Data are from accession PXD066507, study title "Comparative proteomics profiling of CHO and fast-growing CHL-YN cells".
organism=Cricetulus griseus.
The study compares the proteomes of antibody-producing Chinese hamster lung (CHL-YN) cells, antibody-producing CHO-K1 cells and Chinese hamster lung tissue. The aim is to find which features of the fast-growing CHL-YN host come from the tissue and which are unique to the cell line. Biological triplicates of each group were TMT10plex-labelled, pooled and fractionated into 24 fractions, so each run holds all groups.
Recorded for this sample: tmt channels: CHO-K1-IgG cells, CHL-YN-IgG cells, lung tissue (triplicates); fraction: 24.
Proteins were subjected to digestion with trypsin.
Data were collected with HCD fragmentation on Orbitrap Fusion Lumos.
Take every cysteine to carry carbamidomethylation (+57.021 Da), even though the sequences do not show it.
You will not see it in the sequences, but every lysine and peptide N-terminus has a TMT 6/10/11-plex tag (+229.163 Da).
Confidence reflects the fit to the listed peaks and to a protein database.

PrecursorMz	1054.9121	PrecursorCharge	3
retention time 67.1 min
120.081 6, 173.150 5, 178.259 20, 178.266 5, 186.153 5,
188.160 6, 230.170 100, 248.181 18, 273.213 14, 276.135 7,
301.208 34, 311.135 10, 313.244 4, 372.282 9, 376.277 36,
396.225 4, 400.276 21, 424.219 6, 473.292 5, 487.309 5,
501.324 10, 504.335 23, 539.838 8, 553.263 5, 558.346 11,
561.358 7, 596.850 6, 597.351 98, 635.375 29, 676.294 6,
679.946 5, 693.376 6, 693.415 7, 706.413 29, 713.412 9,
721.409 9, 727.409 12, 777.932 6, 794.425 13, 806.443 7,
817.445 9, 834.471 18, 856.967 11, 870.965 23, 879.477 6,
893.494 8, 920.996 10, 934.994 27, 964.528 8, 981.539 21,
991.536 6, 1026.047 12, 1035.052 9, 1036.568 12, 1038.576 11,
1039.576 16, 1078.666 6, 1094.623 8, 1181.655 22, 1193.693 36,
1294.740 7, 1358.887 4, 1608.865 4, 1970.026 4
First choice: AVTGYKDPYTGEQISLFQAMQK (confidence 99%)
Formula: C135[13C]12H231N30[15N]3O41S | Explained intensity: 77% | Order not shown by the fragments: P8-Y9
Fragment matches: 120.081 [imm(F)], 230.170 [whole tag], 273.213 [a1], 276.135 [int(FQ)], 301.208 [b1], 372.282 [a2], 376.277 [y1], 400.276 [b2], 473.292 [int(KD)], 487.309 [y2-NH3], 501.324 [b3], 504.335 [y2], 539.838 [b6++], 558.346 [b4], 597.351 [b7++], 635.375 [y3], 676.294 [int(PYTGEQ)], 693.376 [int(GYKD)], 693.415 [a5], 706.413 [y4], 721.409 [b5], 727.409 [b9++], 777.932 [b10++], 806.443 [b11++], 817.445 [y5-NH3], 834.471 [y5], 870.965 [b12++], 934.994 [b13++], 981.539 [y6], 991.536 [b14++], 1026.047 [b15-H2O++], 1035.052 [b15++], 1078.666 [b6], 1094.623 [y7], 1181.655 [y8], 1193.693 [b7], 1294.740 [y9], 1608.865 [y12], 1970.026 [y15]